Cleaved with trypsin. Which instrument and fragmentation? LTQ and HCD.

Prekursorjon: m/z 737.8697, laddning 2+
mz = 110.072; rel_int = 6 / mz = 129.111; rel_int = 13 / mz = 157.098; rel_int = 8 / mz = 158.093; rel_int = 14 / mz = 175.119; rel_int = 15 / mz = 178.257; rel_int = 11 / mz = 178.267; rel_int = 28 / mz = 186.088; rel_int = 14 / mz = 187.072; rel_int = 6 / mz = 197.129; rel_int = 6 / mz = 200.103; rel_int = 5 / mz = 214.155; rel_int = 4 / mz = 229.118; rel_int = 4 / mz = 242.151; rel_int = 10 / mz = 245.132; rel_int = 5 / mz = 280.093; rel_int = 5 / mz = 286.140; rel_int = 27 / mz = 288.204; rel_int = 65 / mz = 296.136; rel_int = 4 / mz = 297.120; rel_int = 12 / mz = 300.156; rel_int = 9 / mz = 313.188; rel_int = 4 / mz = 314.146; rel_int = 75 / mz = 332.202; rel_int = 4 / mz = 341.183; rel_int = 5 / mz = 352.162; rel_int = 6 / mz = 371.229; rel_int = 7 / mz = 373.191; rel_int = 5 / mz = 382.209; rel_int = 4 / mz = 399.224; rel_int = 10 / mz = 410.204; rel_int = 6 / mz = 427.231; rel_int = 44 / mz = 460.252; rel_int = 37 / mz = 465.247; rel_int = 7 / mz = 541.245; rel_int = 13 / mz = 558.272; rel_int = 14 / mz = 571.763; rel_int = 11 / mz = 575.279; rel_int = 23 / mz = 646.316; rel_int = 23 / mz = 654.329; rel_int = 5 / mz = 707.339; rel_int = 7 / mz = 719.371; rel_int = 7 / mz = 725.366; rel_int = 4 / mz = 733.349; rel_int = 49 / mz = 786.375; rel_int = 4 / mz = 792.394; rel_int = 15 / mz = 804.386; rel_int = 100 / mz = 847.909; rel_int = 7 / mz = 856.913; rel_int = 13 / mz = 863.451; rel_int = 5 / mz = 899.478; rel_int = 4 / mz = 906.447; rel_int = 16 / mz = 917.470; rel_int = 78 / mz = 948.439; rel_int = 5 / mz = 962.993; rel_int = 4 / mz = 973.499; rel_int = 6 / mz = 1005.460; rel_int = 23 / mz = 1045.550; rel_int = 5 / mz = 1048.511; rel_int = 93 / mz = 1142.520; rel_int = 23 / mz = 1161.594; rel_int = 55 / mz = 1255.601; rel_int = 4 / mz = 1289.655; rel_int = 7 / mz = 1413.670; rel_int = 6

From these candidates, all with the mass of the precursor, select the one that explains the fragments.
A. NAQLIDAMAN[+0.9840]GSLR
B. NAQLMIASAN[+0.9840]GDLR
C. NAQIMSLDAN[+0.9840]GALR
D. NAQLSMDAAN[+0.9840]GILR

Select B (NAQLMIASAN[+0.9840]GDLR).

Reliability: 0.99
Peak assignments:
| m/z | ion |
|---|---|
| 158.09 | a2 |
| 175.12 | y1 |
| 186.09 | b2 |
| 187.07 | int AN[+0.9840] |
| 200.10 | int AQ |
| 214.16 | int QL-CO |
| 229.12 | int DL |
| 242.15 | int QL |
| 245.13 | int LM |
| 286.14 | int GDL |
| 288.20 | y2 |
| 296.14 | b3-H2O |
| 297.12 | b3-NH3 |
| 313.19 | int AQL |
| 314.15 | b3 |
| 373.19 | int QLM |
| 410.20 | b4-NH3 |
| 427.23 | b4 |
| 460.25 | y4 |
| 541.25 | b5-NH3 |
| 558.27 | b5 |
| 575.28 | y5 |
| 646.32 | y6 |
| 654.33 | b6-NH3 |
| 725.37 | b7-NH3 |
| 733.35 | y7 |
| 786.38 | y8-H2O |
| 804.39 | y8 |
| 917.47 | y9 |
| 1048.51 | y10 |
| 1161.59 | y11 |
| 1289.66 | y12 |